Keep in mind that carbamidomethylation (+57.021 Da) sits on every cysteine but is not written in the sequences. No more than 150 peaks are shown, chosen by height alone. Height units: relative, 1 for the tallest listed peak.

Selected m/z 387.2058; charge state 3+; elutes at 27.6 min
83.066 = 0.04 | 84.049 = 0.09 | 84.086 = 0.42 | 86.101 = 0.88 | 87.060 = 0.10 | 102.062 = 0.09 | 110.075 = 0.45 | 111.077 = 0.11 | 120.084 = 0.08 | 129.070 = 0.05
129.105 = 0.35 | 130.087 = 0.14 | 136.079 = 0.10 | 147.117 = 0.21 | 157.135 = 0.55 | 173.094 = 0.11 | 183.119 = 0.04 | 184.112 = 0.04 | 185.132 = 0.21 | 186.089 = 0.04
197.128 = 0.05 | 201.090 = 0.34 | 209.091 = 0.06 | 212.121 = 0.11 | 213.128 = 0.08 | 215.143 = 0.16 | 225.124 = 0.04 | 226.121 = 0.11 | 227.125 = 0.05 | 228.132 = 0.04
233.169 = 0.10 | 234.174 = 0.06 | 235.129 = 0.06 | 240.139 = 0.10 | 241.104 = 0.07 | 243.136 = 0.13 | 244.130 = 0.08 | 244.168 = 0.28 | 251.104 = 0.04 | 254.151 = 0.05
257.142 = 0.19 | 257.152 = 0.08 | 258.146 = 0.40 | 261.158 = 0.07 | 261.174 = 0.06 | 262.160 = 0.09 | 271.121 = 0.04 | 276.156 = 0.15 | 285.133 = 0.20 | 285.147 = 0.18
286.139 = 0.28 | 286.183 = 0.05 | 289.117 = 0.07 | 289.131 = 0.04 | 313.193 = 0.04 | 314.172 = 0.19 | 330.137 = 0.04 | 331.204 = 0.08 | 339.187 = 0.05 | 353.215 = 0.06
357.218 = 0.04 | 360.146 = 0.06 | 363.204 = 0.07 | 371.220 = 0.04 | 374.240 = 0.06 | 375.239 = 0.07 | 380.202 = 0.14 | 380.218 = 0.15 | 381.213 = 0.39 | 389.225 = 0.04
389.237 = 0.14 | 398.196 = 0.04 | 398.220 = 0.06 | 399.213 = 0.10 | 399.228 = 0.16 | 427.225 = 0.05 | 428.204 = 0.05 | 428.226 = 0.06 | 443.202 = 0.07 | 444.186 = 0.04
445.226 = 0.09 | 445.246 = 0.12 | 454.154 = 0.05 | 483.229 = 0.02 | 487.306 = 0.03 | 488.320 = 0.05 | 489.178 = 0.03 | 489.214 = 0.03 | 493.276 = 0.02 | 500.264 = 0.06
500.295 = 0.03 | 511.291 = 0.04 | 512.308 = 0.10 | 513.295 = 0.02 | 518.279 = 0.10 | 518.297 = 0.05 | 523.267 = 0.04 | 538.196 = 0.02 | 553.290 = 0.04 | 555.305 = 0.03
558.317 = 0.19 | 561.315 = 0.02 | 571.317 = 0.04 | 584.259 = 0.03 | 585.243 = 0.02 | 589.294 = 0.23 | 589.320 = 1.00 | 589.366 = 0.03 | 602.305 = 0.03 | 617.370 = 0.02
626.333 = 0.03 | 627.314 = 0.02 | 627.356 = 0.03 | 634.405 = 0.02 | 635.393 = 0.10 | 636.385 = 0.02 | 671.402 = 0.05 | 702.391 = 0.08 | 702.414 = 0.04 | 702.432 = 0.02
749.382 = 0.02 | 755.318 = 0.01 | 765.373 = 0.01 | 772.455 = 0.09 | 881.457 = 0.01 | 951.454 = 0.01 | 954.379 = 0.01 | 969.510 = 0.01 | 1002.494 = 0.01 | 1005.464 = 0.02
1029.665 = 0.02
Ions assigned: 129.11 = y1-H2O | 130.09 = y1-NH3 | 244.17 = y2 | 289.12 = b3 | 313.19 = y3-H2O | 314.17 = y3-NH3 | 331.20 = y3 | 360.15 = b4 | 427.23 = y4-H2O | 445.25 = y4 | 493.28 = y9^2 | 558.32 = y5 | 671.40 = y6
What it could be:
1) SSNAEILNSPK (confidence 0.90)
Chemical formula: C48H82N14O19
Theoretical neutral mass: 1158.5881 Da
Error: +6.5 ppm
Cleavages seen: 8 of 10
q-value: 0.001
Source protein: Ribonuclease J (rnj, A0A7K1P1Y9)
Position in protein: 652-662
Protein's organism: Helicobacter pylori
Precursor neutral mass: 1158.596 Da
Stretches of unproven order: P10-K11

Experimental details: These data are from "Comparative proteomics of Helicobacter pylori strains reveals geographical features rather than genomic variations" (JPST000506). Sample details: organism: Helicobacter pylori. Enzyme used for proteolysis: trypsin.